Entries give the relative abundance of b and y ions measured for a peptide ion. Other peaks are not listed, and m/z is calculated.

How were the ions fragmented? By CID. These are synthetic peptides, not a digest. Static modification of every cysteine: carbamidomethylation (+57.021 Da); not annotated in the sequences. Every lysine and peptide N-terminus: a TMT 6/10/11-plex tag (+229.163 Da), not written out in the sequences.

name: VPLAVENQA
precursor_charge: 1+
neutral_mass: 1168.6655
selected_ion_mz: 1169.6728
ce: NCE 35
peak_mz: [329.239,426.291,461.199,539.375,560.267,610.413,631.305,709.481,838.524,841.441,952.567,1080.625]
height: [5,2,1,17,3,38,2,43,52,100,34,68]
ann: ["b1","b2","y4","b3","y5","b4","y6","b5","b6","y8","b7","b8"]

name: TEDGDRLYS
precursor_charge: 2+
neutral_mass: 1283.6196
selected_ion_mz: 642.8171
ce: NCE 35
peak_mz: [269.113,269.653,331.218,413.190,452.222,460.260,477.712,508.764,538.298,575.287,590.296,632.309,710.347,747.336,825.374,954.416]
height: [5,4,7,2,41,15,4,13,50,100,64,4,87,52,12,6]
ann: ["y2","y4^2+","b1","y7^2+","b6^2+","b2","y8^2+","b7^2+","y4","b3","b8^2+","b4","y6","b5","y7","y8"]

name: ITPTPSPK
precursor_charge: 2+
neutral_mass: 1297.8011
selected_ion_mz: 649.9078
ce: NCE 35
peak_mz: [329.210,343.254,376.276,379.734,444.302,473.328,478.784,560.361,642.402,657.413,739.455,758.461,826.487,855.514,923.540,956.561]
height: [1,49,11,2,70,53,9,9,22,37,2,8,19,100,3,60]
ann: ["y4^2+","b1","y1","y5^2+","b2","y2","y7^2+","y3","b4","y4","b5","y5","b6","y6","b7","y7"]

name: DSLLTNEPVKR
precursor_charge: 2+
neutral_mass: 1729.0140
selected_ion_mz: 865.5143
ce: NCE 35
peak_mz: [345.197,432.229,486.295,532.377,536.819,545.313,593.361,631.445,649.903,658.397,693.419,728.498,759.445,778.458,857.541,873.488,971.584,1002.531,1072.631,1099.583,1185.715,1198.652,1298.799,1385.831,1555.910]
height: [15,8,1,2,3,16,14,2,2,22,100,54,8,17,9,6,13,36,23,1,12,3,3,13,8]
ann: ["b1","b2","y6^2+","y2","y7^2+","b3","y8^2+","y3","y9^2+","b4","y10^2+","y4","b5","b10^2+","y5","b6","y6","b7","y7","b8","y8","b9","y9","y10","b10"]

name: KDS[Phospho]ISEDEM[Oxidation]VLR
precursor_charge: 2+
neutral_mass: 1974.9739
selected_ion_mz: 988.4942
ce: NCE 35
peak_mz: [587.428,599.810,663.349,702.455,778.376,844.896,901.438,907.419,1107.535,1198.612,1274.533,1313.639]
height: [2,5,6,17,2,1,1,100,2,2,7,5]
ann: ["b1","b6^2+","y5","b2","y6","b10^2+","b11^2+","y7","y9","b6","y10","b7"]

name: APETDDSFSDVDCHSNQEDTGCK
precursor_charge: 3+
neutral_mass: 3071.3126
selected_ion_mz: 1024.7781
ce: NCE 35
peak_mz: [297.168,301.207,376.276,527.303,533.755,536.306,590.777,593.328,628.350,634.293,694.376,702.822,743.377,782.838,809.402,840.351,858.404,889.885,903.378,938.445,945.436,946.894,947.399,1003.915,1064.449,1066.504,1067.945,1092.505,1107.965,1132.466,1165.479,1179.537,1180.547,1189.979,1222.992,1240.503,1267.579,1273.516,1294.564,1386.564,1393.632,1404.637,1508.659,1564.668,1668.690,1679.695,1805.749,1892.781,1893.790]
height: [1,12,19,14,3,13,1,22,4,7,87,29,42,58,51,13,67,67,32,61,23,29,41,20,4,14,26,13,100,13,28,7,48,59,4,6,51,12,61,38,20,10,59,3,17,4,3,3,6]
ann: ["y3^2+","b1","y1","b3","y7^2+","y2","y8^2+","y3","b4","y9^2+","y4","y10^2+","b5","y11^2+","y5","y12^2+","b6","y13^2+","b14^2+","y6","b7","b15^2+","y14^2+","b16^2+","y16^2+","y7","b17^2+","b8","y17^2+","b18^2+","y18^2+","b9","y8","b19^2+","y19^2+","b20^2+","y9","y20^2+","b10","y22^2+","b11","y10","b12","y11","b13","y12","b14","b15","y14"]

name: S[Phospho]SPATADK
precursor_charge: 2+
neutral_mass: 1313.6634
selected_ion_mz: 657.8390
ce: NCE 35
peak_mz: [332.197,367.716,376.276,397.169,416.242,459.758,484.201,491.303,562.340,581.253,663.387,734.425,753.338,824.375,831.477,918.509,939.402]
height: [1,2,100,21,9,9,20,12,22,10,5,10,3,6,44,32,33]
ann: ["y4^2+","y5^2+","y1","b1","y6^2+","y7^2+","b2","y2","y3","b3","y4","y5","b5","b6","y6","y7","b7"]

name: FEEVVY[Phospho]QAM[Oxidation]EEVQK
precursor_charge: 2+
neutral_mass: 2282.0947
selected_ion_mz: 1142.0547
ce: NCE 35
peak_mz: [376.276,377.239,504.334,506.281,540.284,603.403,604.313,635.324,725.828,732.445,734.392,775.362,824.896,833.461,861.488,889.418,953.939,1008.523,1076.490,1079.560,1204.549,1207.619,1275.586,1422.621,1450.649,1549.717,1551.664,1648.786,1680.707,1777.828,1779.775,1906.871,1907.834]
height: [63,23,23,38,7,24,12,68,7,31,63,11,13,37,36,29,27,43,48,100,51,21,23,17,54,23,13,23,16,7,14,7,14]
ann: ["y1","b1","y2","b2","y7^2+","y3","y8^2+","b3","y9^2+","y4","b4","y10^2+","y11^2+","b5","y5","y12^2+","y13^2+","y6","b6","y7","b7","y8","b8","b9","y9","y10","b10","y11","b11","y12","b12","y13","b13"]

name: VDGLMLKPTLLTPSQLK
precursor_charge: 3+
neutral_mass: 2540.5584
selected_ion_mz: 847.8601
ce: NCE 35
peak_mz: [376.276,763.973,801.503,820.515,871.039,902.551,1015.635,1326.819]
height: [11,22,100,44,33,33,22,33]
ann: ["y1","b10^2+","y5","b11^2+","b12^2+","y6","y7","y10"]

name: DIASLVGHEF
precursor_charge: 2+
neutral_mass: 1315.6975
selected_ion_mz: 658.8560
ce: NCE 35
peak_mz: [345.197,432.188,458.281,489.209,511.795,529.318,576.317,588.278,616.350,701.362,729.434,828.503,885.524,1022.583]
height: [1,5,1,9,32,2,100,5,4,2,11,24,25,3]
ann: ["b1","y3","b2","y4","b8^2+","b3","b9^2+","y5","b4","y6","b5","b6","b7","b8"]

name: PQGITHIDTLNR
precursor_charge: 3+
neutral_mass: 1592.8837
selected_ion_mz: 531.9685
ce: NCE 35
peak_mz: [175.119,289.162,366.206,402.246,432.250,434.735,455.282,485.259,488.793,503.294,512.303,541.801,546.306,570.312,596.830,618.321,625.387,653.372,710.393,726.435,731.405,863.494,868.464,969.511]
height: [3,2,2,5,57,29,7,17,27,36,17,2,28,2,5,100,34,4,12,54,66,8,11,4]
ann: ["y1","y2","y6^2+","y3","b6^2+","y7^2+","b2","y8^2+","b7^2+","y4","b3","y9^2+","b8^2+","y10^2+","b9^2+","y5","b4","b10^2+","b11^2+","b5","y6","b6","y7","y8"]